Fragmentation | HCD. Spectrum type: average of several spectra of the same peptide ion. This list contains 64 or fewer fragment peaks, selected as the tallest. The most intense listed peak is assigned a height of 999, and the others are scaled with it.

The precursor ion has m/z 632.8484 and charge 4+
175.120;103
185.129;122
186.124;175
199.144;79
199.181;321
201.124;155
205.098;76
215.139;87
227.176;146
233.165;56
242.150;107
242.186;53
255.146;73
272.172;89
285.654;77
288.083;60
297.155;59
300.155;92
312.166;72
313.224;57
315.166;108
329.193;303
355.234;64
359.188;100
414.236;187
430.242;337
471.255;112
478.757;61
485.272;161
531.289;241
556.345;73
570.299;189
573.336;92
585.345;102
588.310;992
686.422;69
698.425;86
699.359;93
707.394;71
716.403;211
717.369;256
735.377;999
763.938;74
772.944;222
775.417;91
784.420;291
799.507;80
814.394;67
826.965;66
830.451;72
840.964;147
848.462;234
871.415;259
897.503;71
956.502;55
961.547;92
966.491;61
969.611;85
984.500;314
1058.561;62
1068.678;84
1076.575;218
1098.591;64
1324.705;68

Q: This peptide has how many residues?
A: 25 residues.

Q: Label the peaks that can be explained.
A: y1 175.12; b2 186.12; internal-IL-28 199.18; internal-FG 205.10; internal-IL 227.18; internal-LK 242.19; y2-17 255.15; y2 272.17; y6-18^2+ 285.65; internal-DDG 288.08; b3-18 297.16; internal-EVA 300.16; y3-17 312.17; b3 315.17; y3 329.19; y7-18^2+ 359.19; b4 414.24; y4 430.24; b5 485.27; y5 531.29; y6-18 570.30; y6 588.31; y14-18^2+ 707.39; y14^2+ 716.40; y7-18 717.37; y7 735.38; y15-18^2+ 763.94; y15^2+ 772.94; b16-18^2+ 775.42; b16^2+ 784.42; b8 814.39; y8-18 830.45; b17^2+ 840.96; y8 848.46; b9 871.42; b18^2+ 897.50; a10 956.50; y9 961.55; b10-18 966.49; b10 984.50; y10-18 1058.56; y10 1076.58; b14 1324.71

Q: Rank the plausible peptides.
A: GKEVAVDDGILGGLKDILFGTTGPR (prob. 99%)

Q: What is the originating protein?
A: Uncharacterized protein YjgR (yjgR, P39342), residues 439 to 463.

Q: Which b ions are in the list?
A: b2, b3, b4, b5, b8, b9, b10, b14, b16, b17 and b18.